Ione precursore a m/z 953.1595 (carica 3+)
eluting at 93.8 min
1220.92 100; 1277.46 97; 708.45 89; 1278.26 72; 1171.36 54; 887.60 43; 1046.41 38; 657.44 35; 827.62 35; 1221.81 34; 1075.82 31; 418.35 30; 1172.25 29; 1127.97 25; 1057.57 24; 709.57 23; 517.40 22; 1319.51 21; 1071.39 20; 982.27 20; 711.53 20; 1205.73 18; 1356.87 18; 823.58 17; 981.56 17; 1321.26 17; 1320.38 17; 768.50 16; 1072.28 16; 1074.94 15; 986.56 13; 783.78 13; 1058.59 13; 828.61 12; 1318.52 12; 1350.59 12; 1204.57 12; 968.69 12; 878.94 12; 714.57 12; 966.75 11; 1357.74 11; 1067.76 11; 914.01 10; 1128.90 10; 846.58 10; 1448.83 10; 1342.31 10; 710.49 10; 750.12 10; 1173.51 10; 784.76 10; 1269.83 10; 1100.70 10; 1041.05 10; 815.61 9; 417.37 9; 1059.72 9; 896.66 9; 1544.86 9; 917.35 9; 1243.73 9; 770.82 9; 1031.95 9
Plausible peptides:
1) (+304.21)-LVSIGYPQELLNFAYDSTFPTR + a sodium ion in place of a proton (+21.982 Da) (site open)	90%
Protein: Cytosolic purine 5'-nucleotidase (Nt5c2, D3ZMY7)
Position in protein: 77-98
Neutral mass: 2856.457 Da
Interpreted peaks:
1220.92,y21(2+)
708.45,y6
1171.36,y20(2+)
657.44,b9(2+)
827.62,b12(2+)
1075.82,b16(2+)
418.35,b1
1057.57,y9
709.57,y6 isotope
517.40,b2
1071.39,y18(2+)
823.58,y7
986.56,y8
1058.59,y9 isotope
1204.57,y10
1342.31,b21(2+)
1544.86,y13
770.82,b11(2+)

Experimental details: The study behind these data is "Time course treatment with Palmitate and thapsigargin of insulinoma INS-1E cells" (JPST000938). Biological source: Rattus rattus. Sample conditions: material: INS-1E insulinoma cells; strain: INS-1E. Digested with trypsin. Acquisition: CID on LTQ Orbitrap Velos. The fragment scans are low resolution (about ±0.5 m/z).